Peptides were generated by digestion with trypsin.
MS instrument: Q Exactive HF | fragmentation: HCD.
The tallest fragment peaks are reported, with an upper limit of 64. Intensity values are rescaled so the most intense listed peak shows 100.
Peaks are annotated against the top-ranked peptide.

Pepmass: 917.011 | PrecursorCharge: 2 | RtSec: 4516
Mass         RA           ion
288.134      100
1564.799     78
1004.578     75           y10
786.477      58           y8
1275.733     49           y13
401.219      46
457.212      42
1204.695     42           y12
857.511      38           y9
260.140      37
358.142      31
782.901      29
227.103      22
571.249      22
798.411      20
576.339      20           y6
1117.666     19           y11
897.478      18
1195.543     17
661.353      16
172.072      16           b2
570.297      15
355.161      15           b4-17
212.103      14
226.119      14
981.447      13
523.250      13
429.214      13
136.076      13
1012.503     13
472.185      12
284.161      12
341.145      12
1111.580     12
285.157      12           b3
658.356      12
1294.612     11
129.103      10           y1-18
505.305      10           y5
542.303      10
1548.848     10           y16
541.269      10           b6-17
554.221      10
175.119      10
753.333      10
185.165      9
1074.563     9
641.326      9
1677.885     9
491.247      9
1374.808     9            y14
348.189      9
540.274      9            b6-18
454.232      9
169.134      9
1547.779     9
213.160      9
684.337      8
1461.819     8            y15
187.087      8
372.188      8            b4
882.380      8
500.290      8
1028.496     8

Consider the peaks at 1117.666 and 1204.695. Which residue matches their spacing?
The interval measures 87.029 and matches serine (S), residue mass 87.032.

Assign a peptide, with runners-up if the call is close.
GNISSVASIFAPIAGSITK
Posterior probability: 0.98
Other possibilities: none in contention

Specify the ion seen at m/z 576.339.
It is y6 at m/z 576.339: the last 6 residues (AGSITK), charge 1+.

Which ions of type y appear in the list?
y5, y6, y8, y9, y10, y11, y12, y13, y14, y15 and y16.

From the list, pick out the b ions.
b2, b3 and b4.